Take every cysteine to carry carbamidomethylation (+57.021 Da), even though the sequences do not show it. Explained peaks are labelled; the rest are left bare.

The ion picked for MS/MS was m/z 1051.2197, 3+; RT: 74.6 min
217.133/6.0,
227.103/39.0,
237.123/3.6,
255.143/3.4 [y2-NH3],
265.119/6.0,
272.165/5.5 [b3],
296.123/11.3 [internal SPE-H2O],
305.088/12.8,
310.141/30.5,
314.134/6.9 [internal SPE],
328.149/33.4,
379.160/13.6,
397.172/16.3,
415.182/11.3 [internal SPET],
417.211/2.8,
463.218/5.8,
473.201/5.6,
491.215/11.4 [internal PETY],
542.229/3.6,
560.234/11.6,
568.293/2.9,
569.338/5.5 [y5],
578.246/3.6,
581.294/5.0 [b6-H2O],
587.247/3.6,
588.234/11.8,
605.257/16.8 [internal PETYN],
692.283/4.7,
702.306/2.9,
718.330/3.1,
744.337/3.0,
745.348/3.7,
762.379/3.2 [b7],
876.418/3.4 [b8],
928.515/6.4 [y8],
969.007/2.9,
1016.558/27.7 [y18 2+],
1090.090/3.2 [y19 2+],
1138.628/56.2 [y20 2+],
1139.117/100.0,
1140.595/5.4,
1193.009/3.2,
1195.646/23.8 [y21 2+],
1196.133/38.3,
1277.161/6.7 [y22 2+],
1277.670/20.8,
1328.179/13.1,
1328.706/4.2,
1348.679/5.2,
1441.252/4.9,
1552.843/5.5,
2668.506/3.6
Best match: LASPETYNPFPTFAYTGPLRPVYPLSPR [fairly confident]
Modifications: none
Elemental formula: C150H219N35O40
Intensity explained: 32%
From protein: Methionine aminopeptidase (SMACR_05865, A0A8S8ZI59)
Precursor neutral mass: 3150.637 Da
Order not shown by the fragments: L1-S3, P4-T6, P11-R20, P21-Y23, P24-R28

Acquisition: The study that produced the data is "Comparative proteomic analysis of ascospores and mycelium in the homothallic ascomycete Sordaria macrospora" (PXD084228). Source species: Sordaria macrospora. Sample conditions: genotype: wild type; medium: SWG medium. The sample was digested using trypsin. Spectra were acquired by HCD fragmentation; the instrument was Q Exactive HF.